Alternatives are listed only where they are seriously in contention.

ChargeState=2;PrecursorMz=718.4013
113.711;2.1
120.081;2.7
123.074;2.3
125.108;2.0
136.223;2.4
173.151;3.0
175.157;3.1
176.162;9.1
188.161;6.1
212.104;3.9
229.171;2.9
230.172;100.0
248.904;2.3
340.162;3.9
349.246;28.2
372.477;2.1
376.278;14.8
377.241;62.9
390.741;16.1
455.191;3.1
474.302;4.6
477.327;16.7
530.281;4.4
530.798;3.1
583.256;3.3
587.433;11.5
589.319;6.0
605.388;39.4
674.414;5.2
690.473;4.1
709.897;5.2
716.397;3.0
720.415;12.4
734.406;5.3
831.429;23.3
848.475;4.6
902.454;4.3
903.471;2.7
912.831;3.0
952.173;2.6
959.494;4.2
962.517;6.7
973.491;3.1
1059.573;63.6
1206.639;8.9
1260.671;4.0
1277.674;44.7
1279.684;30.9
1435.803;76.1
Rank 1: [TMT6plex]-FPNQN[Deamidated]QTK[TMT6plex] (confidence 0.99)
Modified residues: a TMT 6/10/11-plex tag on the N-terminus, deamidation on N5 and a TMT 6/10/11-plex tag on K8
Mass error: +0.5 ppm
Bond coverage: 7 of 7
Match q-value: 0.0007
Neutral mass: 1434.788 Da
Fragment assignments: {"whole tag": 230.172, "prec": 1435.803, "y7": 1059.573, "b1": 377.241, "y3": 605.388, "a1": 349.246, "b5": 831.429, "y2": 477.327, "y1": 376.278, "y4": 720.415, "y6": 962.517, "prec-NH3++": 709.897, "y5": 848.475, "b6": 959.494, "int. PN": 212.104, "int. PNQ": 340.162, "int. PNQN[Deamidated]Q": 583.256, "int. PNQN[Deamidated]": 455.191, "b4": 716.397, "immonium F": 120.081}

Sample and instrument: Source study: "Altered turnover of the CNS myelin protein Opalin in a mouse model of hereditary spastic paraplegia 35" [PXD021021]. Species of origin: Mus musculus. Sample details: material: brain myelin; mixed conditions: wild type and FA2H knockout at 6, 13 and 17 months. Enzyme: trypsin. Acquisition instrument: LTQ Orbitrap Velos. Note that fragments of known charge are reported as if singly charged.